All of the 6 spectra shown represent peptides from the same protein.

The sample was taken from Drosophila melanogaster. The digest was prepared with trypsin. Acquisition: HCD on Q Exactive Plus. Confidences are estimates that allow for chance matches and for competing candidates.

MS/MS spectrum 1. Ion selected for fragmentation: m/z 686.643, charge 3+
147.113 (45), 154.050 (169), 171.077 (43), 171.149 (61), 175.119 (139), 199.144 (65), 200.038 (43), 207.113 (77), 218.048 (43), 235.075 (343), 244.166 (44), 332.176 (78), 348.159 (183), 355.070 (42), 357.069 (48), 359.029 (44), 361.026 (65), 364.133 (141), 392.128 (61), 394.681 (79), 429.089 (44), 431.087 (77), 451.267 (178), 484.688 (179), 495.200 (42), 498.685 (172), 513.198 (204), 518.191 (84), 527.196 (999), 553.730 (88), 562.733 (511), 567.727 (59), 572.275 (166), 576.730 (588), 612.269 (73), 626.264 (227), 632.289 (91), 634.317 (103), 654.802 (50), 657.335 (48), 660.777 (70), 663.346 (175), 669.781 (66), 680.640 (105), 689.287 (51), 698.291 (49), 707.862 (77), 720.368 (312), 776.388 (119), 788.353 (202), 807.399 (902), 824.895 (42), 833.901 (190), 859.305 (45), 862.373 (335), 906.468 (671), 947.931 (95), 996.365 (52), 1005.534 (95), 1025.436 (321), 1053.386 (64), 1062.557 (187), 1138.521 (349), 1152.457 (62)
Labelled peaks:
- y_1, 175.119
- y_3, 451.267
- y_5, 663.346
- y_5++, 332.176
- y_6, 720.368
- y_7, 807.399
- y_8, 906.468
- y_9, 1005.534
- y_10, 1062.557
- y_13++, 657.335
- y_14++, 707.862
- y_15++, 776.388
- y_16++, 833.901
- y_17++, 947.931
- y_17+++, 632.289
- b_2, 392.128
- b_7, 859.305
- b_8, 996.365
- b_8++, 498.685
- b_9, 1053.386
- b_9++, 527.196
- b_10, 1152.457
- b_10++, 576.730
- b_11++, 626.264
- b_12++, 669.781
- b_13++, 698.291
- y_16-H2O++, 824.895
- b_9-H2O++, 518.191
- b_10-H2O++, 567.727
- b_12-H2O++, 660.777
- b_13-H2O++, 689.287
- a_2, 364.133
- parent-H2O+++, 680.640
- int. VV-CO, 171.149
- int. VV, 199.144
Candidates:
1. YC(nem)DHTGGHGVVSGPDLYR | 99%
Probable second peptide in the scan: SM(ox)LYC(nem)GSDVTR (2+, m/z 686.80): b_2 235.075, b_3 348.159, y_6 634.317, y_7 862.373, y_8 1025.436, y_9 1138.521

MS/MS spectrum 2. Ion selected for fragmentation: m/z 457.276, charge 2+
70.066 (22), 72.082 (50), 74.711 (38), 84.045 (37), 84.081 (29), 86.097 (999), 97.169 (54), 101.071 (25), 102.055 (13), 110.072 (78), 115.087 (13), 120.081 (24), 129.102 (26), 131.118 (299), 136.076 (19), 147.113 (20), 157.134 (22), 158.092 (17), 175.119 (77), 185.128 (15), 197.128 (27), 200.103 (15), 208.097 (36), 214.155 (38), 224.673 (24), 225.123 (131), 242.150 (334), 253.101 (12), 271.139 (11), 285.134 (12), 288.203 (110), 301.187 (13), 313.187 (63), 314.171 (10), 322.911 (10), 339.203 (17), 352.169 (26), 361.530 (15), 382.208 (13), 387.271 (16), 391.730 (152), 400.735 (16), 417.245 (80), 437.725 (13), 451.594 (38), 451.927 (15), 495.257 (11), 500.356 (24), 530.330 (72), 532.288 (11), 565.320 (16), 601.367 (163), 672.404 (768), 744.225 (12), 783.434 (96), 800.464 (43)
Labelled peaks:
- y_1, 175.119
- y_2, 288.203
- y_3, 417.245
- y_4, 530.330
- y_5, 601.367
- y_5++, 301.187
- y_6, 672.404
- y_7, 800.464
- y_7++, 400.735
- b_2, 242.150
- b_3, 313.187
- y_1-NH3, 158.092
- y_7-NH3, 783.434
- y_7-H2O++, 391.730
- b_2-NH3, 225.123
- a_2, 214.155
- int. AI-CO, 157.134
- int. AI, 185.128
- int. QA, 200.103
- int. QAA, 271.139
- int. AIE, 314.171
- E-H2O immonium, 84.045
- L/I immonium, 86.097
- Q immonium, 101.071
- E immonium, 102.055
Candidates:
1. LQAAIELR | 99%

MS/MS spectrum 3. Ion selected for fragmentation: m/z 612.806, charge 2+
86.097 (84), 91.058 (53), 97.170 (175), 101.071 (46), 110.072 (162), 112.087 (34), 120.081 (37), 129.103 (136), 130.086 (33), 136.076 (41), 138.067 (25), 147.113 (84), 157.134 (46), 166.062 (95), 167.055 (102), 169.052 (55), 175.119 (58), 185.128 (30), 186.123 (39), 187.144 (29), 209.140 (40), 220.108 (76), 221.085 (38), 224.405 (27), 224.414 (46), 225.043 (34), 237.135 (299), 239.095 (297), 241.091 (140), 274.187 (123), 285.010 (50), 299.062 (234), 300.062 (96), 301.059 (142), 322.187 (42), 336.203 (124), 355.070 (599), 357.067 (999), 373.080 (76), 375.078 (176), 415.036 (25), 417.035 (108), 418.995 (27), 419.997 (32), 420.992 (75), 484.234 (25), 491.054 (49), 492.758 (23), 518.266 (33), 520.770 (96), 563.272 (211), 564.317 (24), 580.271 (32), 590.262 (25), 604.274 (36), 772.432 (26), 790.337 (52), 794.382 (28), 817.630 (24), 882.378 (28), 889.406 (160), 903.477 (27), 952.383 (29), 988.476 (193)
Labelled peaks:
- y_1, 147.113
- y_6, 790.337
- y_7, 889.406
- y_8, 988.476
- y_9++, 563.272
- b_2, 237.135
- b_3, 336.203
- b_5, 564.317
- y_1-H2O, 129.103
- y_1-NH3, 130.086
- y_2-H2O, 186.123
- a_2, 209.140
- Q immonium, 101.071
- H immonium, 110.072
Candidates:
1. VHVVEQC(nem)TGK | 99%

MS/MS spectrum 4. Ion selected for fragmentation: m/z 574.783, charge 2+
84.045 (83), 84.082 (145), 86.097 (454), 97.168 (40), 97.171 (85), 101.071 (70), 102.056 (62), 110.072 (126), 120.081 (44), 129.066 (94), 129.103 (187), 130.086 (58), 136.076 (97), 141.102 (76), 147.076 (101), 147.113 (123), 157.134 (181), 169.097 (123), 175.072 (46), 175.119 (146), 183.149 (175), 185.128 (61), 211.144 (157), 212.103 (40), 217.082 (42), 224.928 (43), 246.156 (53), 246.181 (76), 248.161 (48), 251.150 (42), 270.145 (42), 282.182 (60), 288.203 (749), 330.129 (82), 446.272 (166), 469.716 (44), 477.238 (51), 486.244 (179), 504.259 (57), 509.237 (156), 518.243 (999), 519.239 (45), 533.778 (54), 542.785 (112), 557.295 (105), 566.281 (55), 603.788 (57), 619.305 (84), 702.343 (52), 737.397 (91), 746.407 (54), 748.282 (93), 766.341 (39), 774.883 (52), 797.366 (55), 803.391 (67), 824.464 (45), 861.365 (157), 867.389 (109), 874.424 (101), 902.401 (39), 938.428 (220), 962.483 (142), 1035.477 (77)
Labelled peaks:
- y_1, 175.119
- y_2, 288.203
- y_5, 619.305
- y_6, 766.341
- y_7, 867.389
- y_8, 938.428
- y_8++, 469.716
- y_9, 1035.477
- y_9++, 518.243
- b_2, 211.144
- b_3, 282.182
- b_8, 861.365
- y_6-CH4SO, 702.343
- y_7-CH4SO, 803.391
- y_8-CH4SO, 874.424
- y_9-CH4SO++, 486.244
- y_9-H2O++, 509.237
- b_8-CH4SO, 797.366
- a_2, 183.149
- parent-CH4SO++, 542.785
- int. PA-CO, 141.102
- int. PA, 169.097
- int. SE, 217.082
- int. PAT, 270.145
- E-H2O immonium, 84.045
- L/I immonium, 86.097
- E immonium, 102.056
Candidates:
1. LPATM(ox)SEDLR | 99%

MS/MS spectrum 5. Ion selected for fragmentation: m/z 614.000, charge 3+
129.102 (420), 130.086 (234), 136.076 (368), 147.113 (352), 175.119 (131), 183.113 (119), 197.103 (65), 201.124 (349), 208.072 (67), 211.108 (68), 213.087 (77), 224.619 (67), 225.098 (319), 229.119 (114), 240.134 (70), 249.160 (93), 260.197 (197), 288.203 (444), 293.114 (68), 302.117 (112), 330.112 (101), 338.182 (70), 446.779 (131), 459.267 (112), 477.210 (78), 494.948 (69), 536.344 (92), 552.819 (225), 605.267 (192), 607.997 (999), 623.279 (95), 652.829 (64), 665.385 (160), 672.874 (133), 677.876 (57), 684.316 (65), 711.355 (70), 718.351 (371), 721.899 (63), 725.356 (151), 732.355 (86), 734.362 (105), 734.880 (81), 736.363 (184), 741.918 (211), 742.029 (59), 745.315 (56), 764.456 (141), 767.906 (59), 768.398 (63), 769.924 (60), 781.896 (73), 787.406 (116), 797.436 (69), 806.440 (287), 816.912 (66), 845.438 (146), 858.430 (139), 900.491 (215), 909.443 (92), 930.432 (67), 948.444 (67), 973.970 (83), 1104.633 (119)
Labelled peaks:
- y_1, 147.113
- y_2, 260.197
- y_4, 536.344
- y_5, 665.385
- y_6, 764.456
- y_7++, 446.779
- y_9, 1104.633
- y_9++, 552.819
- y_12++, 741.918
- y_12+++, 494.948
- y_13++, 806.440
- b_2, 229.119
- b_5, 623.279
- b_6, 736.363
- b_8, 948.444
- b_11++, 652.829
- b_12++, 734.362
- y_1-H2O, 129.102
- y_1-NH3, 130.086
- y_13-H2O++, 797.436
- b_2-H2O, 211.108
- b_4-H2O, 477.210
- b_5-H2O, 605.267
- b_6-H2O, 718.351
- b_8-H2O, 930.432
- b_12-H2O++, 725.356
- b_13-H2O++, 781.896
- a_2, 201.124
- parent-H2O+++, 607.997
- int. PD, 213.087
- int. EY, 293.114
- int. PDKVEY, 732.355
- Y immonium, 136.076
Candidates:
1. EVEHQLPDKVEYIIK | 99%

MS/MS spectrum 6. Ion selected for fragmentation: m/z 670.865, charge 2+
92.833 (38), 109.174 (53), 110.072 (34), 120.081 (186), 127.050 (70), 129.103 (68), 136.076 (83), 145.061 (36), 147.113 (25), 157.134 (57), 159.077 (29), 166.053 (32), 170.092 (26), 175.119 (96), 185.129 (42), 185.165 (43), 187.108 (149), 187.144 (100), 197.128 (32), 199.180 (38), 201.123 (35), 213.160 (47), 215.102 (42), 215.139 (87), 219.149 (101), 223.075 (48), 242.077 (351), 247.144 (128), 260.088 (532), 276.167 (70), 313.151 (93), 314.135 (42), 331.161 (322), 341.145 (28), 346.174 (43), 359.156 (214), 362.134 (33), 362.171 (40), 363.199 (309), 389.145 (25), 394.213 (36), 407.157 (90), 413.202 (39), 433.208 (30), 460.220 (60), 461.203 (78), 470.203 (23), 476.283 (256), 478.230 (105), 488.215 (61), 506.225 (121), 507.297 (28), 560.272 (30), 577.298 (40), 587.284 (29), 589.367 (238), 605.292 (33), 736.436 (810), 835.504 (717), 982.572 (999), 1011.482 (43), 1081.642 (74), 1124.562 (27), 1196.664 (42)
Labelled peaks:
- y_1, 175.119
- y_2, 276.167
- y_3, 363.199
- y_4, 476.283
- y_5, 589.367
- y_6, 736.436
- y_7, 835.504
- y_8, 982.572
- y_9, 1081.642
- y_10, 1196.664
- b_2, 145.061
- b_3, 260.088
- b_4, 359.156
- b_5, 506.225
- b_6, 605.292
- y_3-NH3, 346.174
- b_2-H2O, 127.050
- b_3-H2O, 242.077
- b_4-H2O, 341.145
- b_5-H2O, 488.215
- b_6-H2O, 587.284
- a_4, 331.161
- a_5, 478.230
- a_6, 577.298
- int. DV-CO, 187.108
- int. LS, 201.123
- int. DV, 215.102
- int. VF-CO, 219.149
- int. VF, 247.144
- int. DVF, 362.171
- int. FVF, 394.213
- int. FVFL, 507.297
- F immonium, 120.081
Candidates:
1. GSDVFVFLLSTR | 99%

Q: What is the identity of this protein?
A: ATP-dependent helicase brm (brm, P25439).